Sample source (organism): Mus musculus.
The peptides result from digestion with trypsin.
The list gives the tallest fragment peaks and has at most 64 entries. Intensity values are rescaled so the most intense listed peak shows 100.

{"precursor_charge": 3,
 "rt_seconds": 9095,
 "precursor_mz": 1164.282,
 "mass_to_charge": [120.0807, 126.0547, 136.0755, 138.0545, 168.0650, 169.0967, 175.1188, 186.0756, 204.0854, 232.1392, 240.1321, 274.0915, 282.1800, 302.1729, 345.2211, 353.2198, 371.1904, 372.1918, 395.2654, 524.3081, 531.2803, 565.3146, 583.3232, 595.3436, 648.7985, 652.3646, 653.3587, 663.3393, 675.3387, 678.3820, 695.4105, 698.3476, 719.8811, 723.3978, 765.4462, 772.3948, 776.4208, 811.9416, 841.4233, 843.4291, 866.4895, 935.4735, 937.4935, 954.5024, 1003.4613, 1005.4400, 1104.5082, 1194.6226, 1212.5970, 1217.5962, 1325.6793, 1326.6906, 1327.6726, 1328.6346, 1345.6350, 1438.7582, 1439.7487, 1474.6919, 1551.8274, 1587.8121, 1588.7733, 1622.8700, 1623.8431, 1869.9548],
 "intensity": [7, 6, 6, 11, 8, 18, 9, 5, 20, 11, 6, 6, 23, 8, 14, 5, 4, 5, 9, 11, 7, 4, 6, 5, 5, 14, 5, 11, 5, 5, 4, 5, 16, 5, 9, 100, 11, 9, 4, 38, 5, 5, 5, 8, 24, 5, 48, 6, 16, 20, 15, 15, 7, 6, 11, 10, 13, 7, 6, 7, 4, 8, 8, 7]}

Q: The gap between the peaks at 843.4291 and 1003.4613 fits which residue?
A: Taking the difference yields 160.0322, in agreement with cysteine (C) with carbamidomethylation, residue mass 160.0306.

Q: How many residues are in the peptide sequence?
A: Number of residues: 33.

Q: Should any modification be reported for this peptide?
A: Yes, the peptide carries carbamidomethylation on C24.

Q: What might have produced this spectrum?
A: LGSNPLLQMEELLLAPALLEQLTC(cam)APGSGELGR
Certainty: 99%
Other candidates: none

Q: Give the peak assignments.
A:
* 169.10 = int AP
* 175.12 = y1
* 232.14 = y2
* 240.13 = b3-H2O
* 282.18 = int LAP
* 345.22 = y3
* 353.22 = int LAPA
* 371.19 = int LEQ
* 372.19 = b4
* 395.27 = int LLAP
* 524.31 = int PALLE
* 531.28 = y5
* 583.32 = int PLLQM
* 652.36 = int PALLEQ
* 675.34 = y7
* 678.38 = b7-NH3
* 695.41 = b7
* 772.39 = y8
* 843.43 = y9
* 937.49 = b9-NH3
* 954.50 = b9
* 1003.46 = y10
* 1104.51 = y11
* 1212.60 = b11
* 1217.60 = y12
* 1325.68 = b12
* 1326.69 = b12 M+1
* 1328.63 = y13-NH3
* 1345.64 = y13
* 1438.76 = b13
* 1474.69 = y14
* 1551.83 = b14
* 1622.87 = b15

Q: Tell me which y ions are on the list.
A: y1, y2, y3, y5, y7, y8, y9, y10, y11, y12, y13 and y14.